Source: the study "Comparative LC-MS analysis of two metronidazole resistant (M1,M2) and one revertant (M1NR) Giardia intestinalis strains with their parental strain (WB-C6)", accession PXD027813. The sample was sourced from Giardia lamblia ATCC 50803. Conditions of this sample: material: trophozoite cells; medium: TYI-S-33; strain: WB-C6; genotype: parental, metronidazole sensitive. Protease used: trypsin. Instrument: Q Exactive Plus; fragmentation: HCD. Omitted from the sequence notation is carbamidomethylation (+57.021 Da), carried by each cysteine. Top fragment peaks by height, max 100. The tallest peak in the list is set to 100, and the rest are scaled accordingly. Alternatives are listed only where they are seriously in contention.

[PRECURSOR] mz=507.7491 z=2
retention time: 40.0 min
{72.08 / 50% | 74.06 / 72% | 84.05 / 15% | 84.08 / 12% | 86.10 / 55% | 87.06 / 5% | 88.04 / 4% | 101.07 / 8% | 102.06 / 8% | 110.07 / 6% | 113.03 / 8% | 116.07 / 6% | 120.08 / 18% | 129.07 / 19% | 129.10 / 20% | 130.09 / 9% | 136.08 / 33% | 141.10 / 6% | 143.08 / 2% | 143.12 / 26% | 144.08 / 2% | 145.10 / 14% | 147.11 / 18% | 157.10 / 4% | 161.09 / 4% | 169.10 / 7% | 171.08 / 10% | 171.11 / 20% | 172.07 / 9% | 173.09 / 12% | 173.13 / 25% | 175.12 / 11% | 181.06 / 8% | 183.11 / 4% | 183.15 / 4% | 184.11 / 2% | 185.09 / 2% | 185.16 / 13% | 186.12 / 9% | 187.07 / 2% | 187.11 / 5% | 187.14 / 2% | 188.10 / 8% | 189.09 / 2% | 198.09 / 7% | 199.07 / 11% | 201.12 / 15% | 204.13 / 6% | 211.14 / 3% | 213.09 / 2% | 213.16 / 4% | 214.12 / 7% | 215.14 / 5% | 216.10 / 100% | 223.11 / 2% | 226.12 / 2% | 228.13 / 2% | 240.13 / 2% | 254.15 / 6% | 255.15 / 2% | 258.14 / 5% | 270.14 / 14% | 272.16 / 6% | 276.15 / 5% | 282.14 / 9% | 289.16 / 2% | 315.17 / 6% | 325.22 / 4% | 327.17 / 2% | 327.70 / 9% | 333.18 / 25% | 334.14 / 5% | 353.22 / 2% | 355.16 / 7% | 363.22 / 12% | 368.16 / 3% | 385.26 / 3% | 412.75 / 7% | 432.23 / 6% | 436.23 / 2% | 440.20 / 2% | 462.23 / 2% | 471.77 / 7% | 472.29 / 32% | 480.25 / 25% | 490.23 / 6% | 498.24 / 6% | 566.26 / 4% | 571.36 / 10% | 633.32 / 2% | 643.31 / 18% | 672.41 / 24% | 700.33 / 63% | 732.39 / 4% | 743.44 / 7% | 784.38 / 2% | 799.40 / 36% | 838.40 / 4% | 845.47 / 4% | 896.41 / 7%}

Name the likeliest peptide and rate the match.
TNVGYFGEK
Confidence in the match: confident, 99%

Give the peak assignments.
147.11 -> y1, 276.15 -> y2, 333.18 -> y3, 480.25 -> y4, 643.31 -> y5, 700.33 -> y6, 799.40 -> y7, 216.10 -> b2, 315.17 -> b3, 129.10 -> y1-H2O, 130.09 -> y1-NH3, 258.14 -> y2-H2O, 462.23 -> y4-H2O, 896.41 -> y8-NH3, 198.09 -> b2-H2O, 199.07 -> b2-NH3, 355.16 -> b4-NH3, 74.06 -> a1, 188.10 -> a2, 157.10 -> VG internal, 186.12 -> NV-CO internal, 187.07 -> GE internal, 214.12 -> NV internal, 334.14 -> FGE internal, 368.16 -> GYF internal, 72.08 -> imm. V, 84.05 -> imm. E-H2O, 84.08 -> imm. K-NH3, 87.06 -> imm. N, 102.06 -> imm. E, 120.08 -> imm. F, 136.08 -> imm. Y

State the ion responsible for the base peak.
The peak at m/z 216.10 is b2: the first 2 residues (TN), charge 1+.